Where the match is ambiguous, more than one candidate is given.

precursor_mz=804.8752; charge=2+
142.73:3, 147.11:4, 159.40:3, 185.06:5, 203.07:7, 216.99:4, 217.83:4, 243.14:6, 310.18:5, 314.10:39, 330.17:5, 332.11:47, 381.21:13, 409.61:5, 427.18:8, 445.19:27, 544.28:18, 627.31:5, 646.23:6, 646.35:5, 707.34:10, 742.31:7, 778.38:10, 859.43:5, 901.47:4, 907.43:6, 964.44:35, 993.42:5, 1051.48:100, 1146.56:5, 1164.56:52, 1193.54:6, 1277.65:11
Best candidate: DSELLSGEAYYAYK
How sure: very high, 99%
PTMs: none
Chemical formula: C73H105N15O26
Share of listed intensity explained: 87%
Bond coverage: 12 of 13
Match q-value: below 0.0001
Source protein: Leucine-binding protein domain-containing protein (FEAC_21700, A0A0D8FSZ8)
Position in protein: 170-183
Observed mass: 1607.736 Da
Peptide ends: one end was not made by the enzyme
Peak annotations: 147.11 is y1+; 185.06 is b2-H2O+; 203.07 is b2+; 243.14 is EL internal; 310.18 is y2+; 314.10 is b3-H2O+; 330.17 is SEL internal; 332.11 is b3+; 381.21 is y3+; 427.18 is b4-H2O+; 445.19 is b4+; 544.28 is y4+; 627.31 is b6-H2O+; 707.34 is y5+; 778.38 is y6+; 907.43 is y7+; 964.44 is y8+; 1051.48 is y9+; 1164.56 is y10+; 1277.65 is y11+

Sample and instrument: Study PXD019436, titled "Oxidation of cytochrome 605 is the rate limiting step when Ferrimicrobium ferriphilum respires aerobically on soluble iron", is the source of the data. The sample analysed here came from Ferrimicrobium acidiphilum DSM 19497. Recorded for this sample: strain: DSM 19497; material: cells. The digestion used trypsin. Note that the data were acquired on Orbitrap Fusion with HCD fragmentation.